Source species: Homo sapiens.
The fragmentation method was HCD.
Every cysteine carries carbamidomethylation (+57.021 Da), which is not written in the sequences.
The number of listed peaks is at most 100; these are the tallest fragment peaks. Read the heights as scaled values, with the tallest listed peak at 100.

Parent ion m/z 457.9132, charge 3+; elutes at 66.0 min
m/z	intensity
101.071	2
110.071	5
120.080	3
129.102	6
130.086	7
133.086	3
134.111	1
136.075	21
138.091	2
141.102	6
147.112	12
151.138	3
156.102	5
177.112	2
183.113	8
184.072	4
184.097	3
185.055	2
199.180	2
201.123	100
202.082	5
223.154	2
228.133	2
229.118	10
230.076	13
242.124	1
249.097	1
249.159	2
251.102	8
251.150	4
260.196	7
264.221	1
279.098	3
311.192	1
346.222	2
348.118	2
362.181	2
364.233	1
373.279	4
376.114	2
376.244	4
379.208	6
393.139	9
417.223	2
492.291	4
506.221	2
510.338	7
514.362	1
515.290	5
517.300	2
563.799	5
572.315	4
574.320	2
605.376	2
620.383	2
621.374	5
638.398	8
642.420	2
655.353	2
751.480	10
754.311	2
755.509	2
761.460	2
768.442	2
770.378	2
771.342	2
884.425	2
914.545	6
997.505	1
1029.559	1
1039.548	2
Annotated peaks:
147.112	y1
260.196	y2
373.279	y3
510.338	y4
638.398	y5
751.480	y6
376.244	y6 2+
914.545	y7
1029.559	y8
515.290	y8 2+
572.315	y9 2+
229.118	b2
129.102	y1-H2O
130.086	y1-NH3
621.374	y5-NH3
311.192	y5-NH3 2+
563.799	y9-NH3 2+
201.123	a2
202.082	int. ND-CO
223.154	int. HI-CO
228.133	int. LN
230.076	int. ND
251.102	int. DY-CO
251.150	int. HI
279.098	int. DY
364.233	int. HIL
379.208	int. LQH
393.139	int. NDY
492.291	int. LQHI
506.221	int. LNDY
101.071	Imm-Q
110.071	Imm-H
136.075	Imm-Y
Sequences that fit:
1. DLNDYLQHILK (99%)
Mods: none
Chemical formula: C62H98N16O19
Calculated monoisotopic mass: 1370.7194 Da
Mass error: -1.2 ppm
Share of listed intensity explained: 77%
Bonds covered: 9 of 10
Organism: Homo sapiens
Neutral mass: 1370.718 Da